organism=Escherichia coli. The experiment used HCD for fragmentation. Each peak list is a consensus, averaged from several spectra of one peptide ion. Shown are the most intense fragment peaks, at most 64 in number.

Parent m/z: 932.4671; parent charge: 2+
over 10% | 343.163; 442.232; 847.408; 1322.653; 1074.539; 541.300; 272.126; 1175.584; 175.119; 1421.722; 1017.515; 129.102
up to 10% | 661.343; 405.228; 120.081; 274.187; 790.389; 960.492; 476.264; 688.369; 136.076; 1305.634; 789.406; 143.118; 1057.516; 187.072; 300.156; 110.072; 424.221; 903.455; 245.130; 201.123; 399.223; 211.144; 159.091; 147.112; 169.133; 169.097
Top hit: LD[Carboxy]AVVFTGGIGENAAMVR (0.99)
Elemental formula: C80H130N22O27S
Calculated mass: 1862.9196 Da
Intensity explained: 47%
Cleavages seen: 13 of 17
Protein: Acetate kinase (ackA, P0A6A3)
Location: 325-342
Organism: Escherichia coli
Interpreted peaks:
F immonium 120.081
y(1) 175.119
internal GE 187.072
y(2) 274.187
internal IGE 300.156
y(3) 405.228
y(4) 476.264
y(6) 661.343
b(7) 790.389
b(8) 847.408
y(9) 960.492
b(10) 1017.515
y(11)-NH3 1057.516
b(11) 1074.539
y(12) 1175.584
y(13)-NH3 1305.634
y(13) 1322.653
y(14) 1421.722